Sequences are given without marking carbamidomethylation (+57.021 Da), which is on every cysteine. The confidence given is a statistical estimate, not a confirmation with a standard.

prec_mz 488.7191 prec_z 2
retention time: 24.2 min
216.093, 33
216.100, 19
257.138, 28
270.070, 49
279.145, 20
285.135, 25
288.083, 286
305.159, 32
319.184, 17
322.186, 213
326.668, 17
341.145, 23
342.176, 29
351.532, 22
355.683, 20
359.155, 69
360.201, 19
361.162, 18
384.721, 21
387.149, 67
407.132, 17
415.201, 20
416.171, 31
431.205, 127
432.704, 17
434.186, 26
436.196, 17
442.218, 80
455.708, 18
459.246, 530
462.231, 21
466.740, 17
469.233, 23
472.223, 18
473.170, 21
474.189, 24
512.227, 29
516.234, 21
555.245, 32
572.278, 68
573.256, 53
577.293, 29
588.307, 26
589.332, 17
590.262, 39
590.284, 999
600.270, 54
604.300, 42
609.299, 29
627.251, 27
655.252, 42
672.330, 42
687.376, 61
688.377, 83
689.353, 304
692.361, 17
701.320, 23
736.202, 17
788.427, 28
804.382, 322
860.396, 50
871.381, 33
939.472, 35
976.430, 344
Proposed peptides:
1. DGDVMHFR (very high)
Modified residues: none
Molecular formula: C41H61N13O13S
Theoretical neutral mass: 975.4233 Da
Precursor error: +0.4 ppm
Share of listed intensity explained: 76%
Bonds covered: 6 of 7
Source protein: Ribosome-binding ATPase YchF (ychF, A0A0H3C709)
Residues: 356-363
Precursor neutral mass: 975.424 Da
Residues the ladder does not order: F7-R8
Fragment matches:
216.093, 33 "unknown"
216.100, 19 "unknown"
257.138, 28 "HF-CO internal"
270.070, 49 "b3-H2O"
279.145, 20 "unknown"
285.135, 25 "HF internal"
288.083, 286 "b3"
305.159, 32 "y2-NH3"
319.184, 17 "unknown"
322.186, 213 "y2"
326.668, 17 "unknown"
341.145, 23 "unknown"
342.176, 29 "unknown"
351.532, 22 "unknown"
355.683, 20 "unknown"
359.155, 69 "a4"
360.201, 19 "unknown"
361.162, 18 "unknown"
384.721, 21 "unknown"
387.149, 67 "b4"
407.132, 17 "unknown"
415.201, 20 "unknown"
416.171, 31 "unknown"
431.205, 127 "y7^2+"
432.704, 17 "unknown"
434.186, 26 "unknown"
436.196, 17 "unknown"
442.218, 80 "y3-NH3"
455.708, 18 "unknown"
459.246, 530 "y3"
462.231, 21 "unknown"
466.740, 17 "unknown"
469.233, 23 "unknown"
472.223, 18 "unknown"
473.170, 21 "unknown"
474.189, 24 "unknown"
512.227, 29 "unknown"
516.234, 21 "unknown"
555.245, 32 "unknown"
572.278, 68 "y4-H2O"
573.256, 53 "y4-NH3"
577.293, 29 "unknown"
588.307, 26 "unknown"
589.332, 17 "unknown"
590.262, 39 "unknown"
590.284, 999 "y4"
600.270, 54 "unknown"
604.300, 42 "unknown"
609.299, 29 "unknown"
627.251, 27 "a6"
655.252, 42 "b6"
672.330, 42 "y5-NH3"
687.376, 61 "unknown"
688.377, 83 "unknown"
689.353, 304 "y5"
692.361, 17 "unknown"
701.320, 23 "unknown"
736.202, 17 "unknown"
788.427, 28 "unknown"
804.382, 322 "y6"
860.396, 50 "unknown"
871.381, 33 "unknown"
939.472, 35 "unknown"
976.430, 344 "precursor"

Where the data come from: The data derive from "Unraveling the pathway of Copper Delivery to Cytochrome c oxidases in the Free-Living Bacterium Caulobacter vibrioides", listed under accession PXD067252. Sample organism: Caulobacter vibrioides NA1000. Conditions of this sample: strain: NA1000; material: whole cells. Enzyme: trypsin. Instrument: timsTOF Pro.